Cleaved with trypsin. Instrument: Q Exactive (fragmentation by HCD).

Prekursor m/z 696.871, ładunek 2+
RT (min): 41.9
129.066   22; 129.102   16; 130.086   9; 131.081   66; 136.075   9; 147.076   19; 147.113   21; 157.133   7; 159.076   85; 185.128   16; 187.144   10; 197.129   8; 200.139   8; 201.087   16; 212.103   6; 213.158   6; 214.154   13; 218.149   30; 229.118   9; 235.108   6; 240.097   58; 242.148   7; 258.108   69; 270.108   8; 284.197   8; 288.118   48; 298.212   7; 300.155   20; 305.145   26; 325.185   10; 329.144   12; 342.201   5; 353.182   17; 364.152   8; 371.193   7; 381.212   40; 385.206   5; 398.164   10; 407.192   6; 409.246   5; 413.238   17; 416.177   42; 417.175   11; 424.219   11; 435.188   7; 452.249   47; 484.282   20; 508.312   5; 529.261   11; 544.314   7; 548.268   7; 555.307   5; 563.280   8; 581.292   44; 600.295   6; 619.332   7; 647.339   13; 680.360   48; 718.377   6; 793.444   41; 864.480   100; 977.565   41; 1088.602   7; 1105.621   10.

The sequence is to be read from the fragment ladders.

The precursor ion (m/z 696.871, charge 2+) has a neutral mass of 1391.727 Da.

y ions: C-terminus first, starting mass water plus a proton (19.018):
y1 147.113: +128.095 = K
y2 218.149: +71.036 = A
y3 381.212: +163.063 = Y
y4 452.249: +71.037 = A
y5 581.292: +129.043 = E
y6 680.360: +99.068 = V
y7 793.444: +113.084 = L/I
y8 864.480: +71.036 = A
y9 977.565: +113.085 = L/I
y10 1105.621: +128.056 = Q
Beyond the last y ion, up to the whole peptide (MH+): 287.11 = perhaps T + W (order unknown)

b ladder from the N-terminus, baseline proton = 1.007:
b2 159.076: +158.069 = perhaps A + S, or G + T (order unknown)
b3 288.118: +129.042 = E
b4 416.177: +128.059 = Q
b5 529.261: +113.084 = L/I
b6 600.295: +71.034 = A

The steps fix [158.069 Da]EQLALVEAYAK, where a mass stands for residues that they leave open. Mass does not tell L from I, so L stands for either.

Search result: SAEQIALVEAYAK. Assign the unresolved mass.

- SA: calculated 158.069, observed 158.069
Calculated mass 1391.730 Da; observed 1391.727 Da.

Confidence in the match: near certain, 99%
Explained peaks:
147.113	y_1
218.149	y_2
381.212	y_3
452.249	y_4
581.292	y_5
680.360	y_6
793.444	y_7
864.480	y_8
977.565	y_9
1105.621	y_10
159.076	b_2
288.118	b_3
416.177	b_4
529.261	b_5
600.295	b_6
129.102	y_1-H2O
130.086	y_1-NH3
200.139	y_2-H2O
563.280	y_5-H2O
1088.602	y_10-NH3
544.314	y_10-H2O 2+
270.108	b_3-H2O
398.164	b_4-H2O
131.081	a_2
157.133	IA-CO internal
185.128	IA internal
201.087	AE internal
213.158	LV internal
214.154	QI-CO internal
229.118	VE internal
235.108	AY internal
240.097	EQ-H2O internal
242.148	QI internal
258.108	EQ internal
284.197	ALV internal
298.212	IAL internal
300.155	VEA internal
329.144	AEQ internal
342.201	LVE internal
353.182	EQI-H2O internal
364.152	EAY internal
371.193	EQI internal
413.238	ALVE internal
435.188	EAYA internal
136.075	Imm-Y